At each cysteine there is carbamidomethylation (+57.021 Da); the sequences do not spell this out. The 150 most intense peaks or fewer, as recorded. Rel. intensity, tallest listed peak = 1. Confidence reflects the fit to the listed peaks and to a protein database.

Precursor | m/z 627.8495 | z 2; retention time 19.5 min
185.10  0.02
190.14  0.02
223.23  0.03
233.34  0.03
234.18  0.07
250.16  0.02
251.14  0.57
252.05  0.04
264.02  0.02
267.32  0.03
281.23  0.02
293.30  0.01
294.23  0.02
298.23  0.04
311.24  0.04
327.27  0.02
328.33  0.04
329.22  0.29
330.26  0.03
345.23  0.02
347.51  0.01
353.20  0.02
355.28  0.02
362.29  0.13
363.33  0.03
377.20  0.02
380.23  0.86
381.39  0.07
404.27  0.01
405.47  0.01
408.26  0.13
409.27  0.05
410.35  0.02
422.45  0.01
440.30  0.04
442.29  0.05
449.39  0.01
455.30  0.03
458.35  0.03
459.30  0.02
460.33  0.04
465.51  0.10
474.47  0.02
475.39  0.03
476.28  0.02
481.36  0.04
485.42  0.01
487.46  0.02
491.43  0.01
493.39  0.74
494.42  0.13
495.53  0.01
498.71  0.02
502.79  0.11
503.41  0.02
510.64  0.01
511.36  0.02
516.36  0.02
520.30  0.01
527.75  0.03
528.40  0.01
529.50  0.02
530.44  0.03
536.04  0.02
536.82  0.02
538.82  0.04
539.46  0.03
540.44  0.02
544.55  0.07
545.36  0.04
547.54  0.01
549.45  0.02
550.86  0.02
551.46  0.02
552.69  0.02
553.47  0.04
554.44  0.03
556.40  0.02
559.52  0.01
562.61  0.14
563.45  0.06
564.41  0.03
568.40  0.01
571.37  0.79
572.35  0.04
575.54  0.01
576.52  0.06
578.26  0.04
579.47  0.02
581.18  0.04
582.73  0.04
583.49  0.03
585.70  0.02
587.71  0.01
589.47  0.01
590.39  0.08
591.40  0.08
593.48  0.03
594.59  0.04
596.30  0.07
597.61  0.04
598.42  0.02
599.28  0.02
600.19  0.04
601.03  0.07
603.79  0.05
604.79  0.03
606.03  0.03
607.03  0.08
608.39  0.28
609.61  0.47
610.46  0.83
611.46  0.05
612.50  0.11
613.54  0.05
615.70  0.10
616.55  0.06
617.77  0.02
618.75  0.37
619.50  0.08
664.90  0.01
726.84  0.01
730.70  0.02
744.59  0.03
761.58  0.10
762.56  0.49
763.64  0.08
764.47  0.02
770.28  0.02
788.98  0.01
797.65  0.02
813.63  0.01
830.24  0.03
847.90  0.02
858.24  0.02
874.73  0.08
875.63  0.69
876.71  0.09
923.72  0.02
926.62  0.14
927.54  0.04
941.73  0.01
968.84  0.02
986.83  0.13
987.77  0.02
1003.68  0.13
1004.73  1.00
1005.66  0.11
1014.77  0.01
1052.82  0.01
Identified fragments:
329.22  y_3
458.35  y_4
762.56  y_7
875.63  y_8
1004.73  y_9
502.79  y_9^2+
571.37  y_10^2+
251.14  b_2
380.23  b_3
493.39  b_4
797.65  b_7
926.62  b_8
311.24  y_3-H2O
440.30  y_4-H2O
511.36  y_5-H2O
608.39  y_6-H2O
744.59  y_7-H2O
562.61  y_10-H2O^2+
362.29  b_3-H2O
475.39  b_4-H2O
612.50  b_5-NH3
223.23  a_2
465.51  a_4
618.75  parent-H2O^2+
363.33  b_3-H2O isotope
381.39  b_3 isotope
494.42  b_4 isotope
613.54  b_5-NH3 isotope
763.64  y_7 isotope
876.71  y_8 isotope
927.54  b_8 isotope
1005.66  y_9 isotope
Interpretation: LHELK[Label:13C(6)15N(2)]PAEGSR[Label:13C(6)15N(4)] - secure
Monoisotopic mass: 1253.6847 Da
Precursor error: -0.2 ppm
Share of listed intensity explained: 60%
From protein: Large ribosomal subunit protein uL15 (rplO, A6QJ73)
Species: Staphylococcus aureus
Precursor neutral mass: 1253.684 Da
Stretches of unproven order: K5-A7, G9-R11

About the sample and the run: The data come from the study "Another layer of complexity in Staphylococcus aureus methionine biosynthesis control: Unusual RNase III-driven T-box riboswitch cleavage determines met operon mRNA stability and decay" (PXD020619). Species: Staphylococcus aureus subsp. aureus str. Newman. Digestion: trypsin. These are CID spectra. The fragment scans are low resolution (about ±0.5 m/z).